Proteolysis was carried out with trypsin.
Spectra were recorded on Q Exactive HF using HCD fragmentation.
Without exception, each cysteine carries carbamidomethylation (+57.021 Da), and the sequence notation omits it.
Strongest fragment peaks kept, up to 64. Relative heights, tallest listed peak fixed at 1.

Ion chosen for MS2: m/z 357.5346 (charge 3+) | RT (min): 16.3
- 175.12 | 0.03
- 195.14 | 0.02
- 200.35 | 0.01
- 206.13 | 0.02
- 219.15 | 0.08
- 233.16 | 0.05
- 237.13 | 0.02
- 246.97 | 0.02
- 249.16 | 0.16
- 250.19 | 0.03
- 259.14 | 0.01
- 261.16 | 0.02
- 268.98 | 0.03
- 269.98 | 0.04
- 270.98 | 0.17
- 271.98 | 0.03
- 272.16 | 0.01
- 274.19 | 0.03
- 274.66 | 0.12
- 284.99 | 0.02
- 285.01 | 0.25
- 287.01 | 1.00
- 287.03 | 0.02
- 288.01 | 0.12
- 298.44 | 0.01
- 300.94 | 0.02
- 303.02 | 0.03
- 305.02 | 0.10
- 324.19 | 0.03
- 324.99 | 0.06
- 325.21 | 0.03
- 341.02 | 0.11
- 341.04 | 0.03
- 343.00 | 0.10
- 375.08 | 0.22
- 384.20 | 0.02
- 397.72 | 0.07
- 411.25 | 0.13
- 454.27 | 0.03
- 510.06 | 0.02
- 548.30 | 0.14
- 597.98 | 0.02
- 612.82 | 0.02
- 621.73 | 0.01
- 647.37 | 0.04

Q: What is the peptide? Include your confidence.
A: YIFVHHVR
Conf.: 99%

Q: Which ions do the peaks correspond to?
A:
* 175.12 = y1
* 274.19 = y2
* 411.25 = y3
* 206.13 = y3^2
* 548.30 = y4
* 274.66 = y4^2
* 647.37 = y5
* 324.19 = y5^2
* 397.72 = y6^2
* 454.27 = y7^2
* 249.16 = a2
* 384.20 = int. FVH

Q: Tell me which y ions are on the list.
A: y1, y2, y3, y4, y5, y6 and y7.

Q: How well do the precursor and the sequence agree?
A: Theory gives m/z 357.5347; the error is then -0.2 ppm.

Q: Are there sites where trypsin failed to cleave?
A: No missed sites.

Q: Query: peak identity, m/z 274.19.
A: For m/z 274.19, the assignment is y2: the last 2 residues (VR), charge 1+.